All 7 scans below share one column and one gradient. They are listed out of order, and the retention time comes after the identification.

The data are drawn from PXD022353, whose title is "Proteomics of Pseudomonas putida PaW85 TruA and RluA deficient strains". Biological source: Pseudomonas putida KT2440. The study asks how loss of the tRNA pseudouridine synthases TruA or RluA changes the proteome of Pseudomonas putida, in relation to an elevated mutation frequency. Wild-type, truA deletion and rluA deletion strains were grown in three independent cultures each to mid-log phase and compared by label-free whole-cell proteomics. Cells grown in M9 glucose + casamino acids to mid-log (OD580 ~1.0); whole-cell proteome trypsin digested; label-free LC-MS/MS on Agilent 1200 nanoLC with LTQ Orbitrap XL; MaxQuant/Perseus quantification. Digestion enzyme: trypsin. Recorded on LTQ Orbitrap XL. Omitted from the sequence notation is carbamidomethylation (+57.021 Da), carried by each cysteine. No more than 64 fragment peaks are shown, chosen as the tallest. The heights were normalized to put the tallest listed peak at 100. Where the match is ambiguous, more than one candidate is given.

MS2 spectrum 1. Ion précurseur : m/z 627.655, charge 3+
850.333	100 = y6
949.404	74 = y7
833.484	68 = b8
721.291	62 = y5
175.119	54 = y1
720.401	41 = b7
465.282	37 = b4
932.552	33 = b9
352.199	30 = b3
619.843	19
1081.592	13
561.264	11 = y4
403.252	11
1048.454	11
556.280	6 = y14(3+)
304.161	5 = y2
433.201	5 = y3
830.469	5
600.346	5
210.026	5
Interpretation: ITHLPTGIVVECQEER - near certain, 99%
RT (min): 115.6

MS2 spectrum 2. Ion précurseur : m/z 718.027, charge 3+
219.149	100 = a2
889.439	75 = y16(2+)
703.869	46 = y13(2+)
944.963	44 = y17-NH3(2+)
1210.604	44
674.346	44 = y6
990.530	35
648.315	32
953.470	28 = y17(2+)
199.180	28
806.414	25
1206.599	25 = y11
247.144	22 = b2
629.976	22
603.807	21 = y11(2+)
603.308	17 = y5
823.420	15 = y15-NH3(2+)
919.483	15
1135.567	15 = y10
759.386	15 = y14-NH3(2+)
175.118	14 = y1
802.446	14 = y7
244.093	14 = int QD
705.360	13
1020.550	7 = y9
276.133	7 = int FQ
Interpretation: VFQDQQSLADAFKAGELER - near certain, 99%
RT (min): 162.9

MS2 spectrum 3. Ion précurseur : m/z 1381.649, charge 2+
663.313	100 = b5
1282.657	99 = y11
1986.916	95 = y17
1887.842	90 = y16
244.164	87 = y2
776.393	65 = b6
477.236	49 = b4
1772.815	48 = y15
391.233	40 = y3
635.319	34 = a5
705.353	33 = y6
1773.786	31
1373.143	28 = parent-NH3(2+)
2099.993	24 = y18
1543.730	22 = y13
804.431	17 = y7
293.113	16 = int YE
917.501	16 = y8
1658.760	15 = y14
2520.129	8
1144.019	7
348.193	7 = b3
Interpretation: ALYEWIVDNDCTPHMLVNAEFPK - near certain, 99%
RT (min): 216.2

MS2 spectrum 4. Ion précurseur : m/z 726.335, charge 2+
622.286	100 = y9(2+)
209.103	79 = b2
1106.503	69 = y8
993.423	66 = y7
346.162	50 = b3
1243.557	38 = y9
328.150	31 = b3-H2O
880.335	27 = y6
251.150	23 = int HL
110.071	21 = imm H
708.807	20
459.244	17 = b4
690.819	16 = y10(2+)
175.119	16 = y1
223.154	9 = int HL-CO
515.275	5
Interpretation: AHHLLEQCCQR - near certain, 99%
RT (min): 37.6

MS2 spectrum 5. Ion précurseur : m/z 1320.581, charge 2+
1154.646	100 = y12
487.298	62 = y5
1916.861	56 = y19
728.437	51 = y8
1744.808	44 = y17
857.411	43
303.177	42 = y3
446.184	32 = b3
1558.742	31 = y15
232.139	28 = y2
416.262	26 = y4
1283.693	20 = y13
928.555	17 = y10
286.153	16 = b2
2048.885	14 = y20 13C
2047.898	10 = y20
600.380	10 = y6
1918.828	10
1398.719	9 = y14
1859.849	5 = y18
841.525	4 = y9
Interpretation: VWCFMGDGECDEPESLGAIALAGR - near certain, 99%
RT (min): 222.0

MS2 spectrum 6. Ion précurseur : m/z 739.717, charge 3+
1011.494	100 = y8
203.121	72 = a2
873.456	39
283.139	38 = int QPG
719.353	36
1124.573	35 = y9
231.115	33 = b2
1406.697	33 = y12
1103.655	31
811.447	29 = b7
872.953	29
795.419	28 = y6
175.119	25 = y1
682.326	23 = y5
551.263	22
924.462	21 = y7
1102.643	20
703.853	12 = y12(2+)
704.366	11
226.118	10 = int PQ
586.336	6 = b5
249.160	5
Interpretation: MVLKNPQPGQISELCAYLR - very likely, 90%
RT (min): 175.7

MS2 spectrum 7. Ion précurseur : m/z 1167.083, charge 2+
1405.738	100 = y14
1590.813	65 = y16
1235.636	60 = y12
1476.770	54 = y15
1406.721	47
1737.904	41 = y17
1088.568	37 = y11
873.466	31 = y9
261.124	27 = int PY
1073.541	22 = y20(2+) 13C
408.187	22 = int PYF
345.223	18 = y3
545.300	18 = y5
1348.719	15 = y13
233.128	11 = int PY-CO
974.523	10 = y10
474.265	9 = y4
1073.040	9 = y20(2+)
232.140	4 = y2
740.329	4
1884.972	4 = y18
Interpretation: TSPYFFNAGLFNTGSALAELGR - near certain, 99%
RT (min): 246.8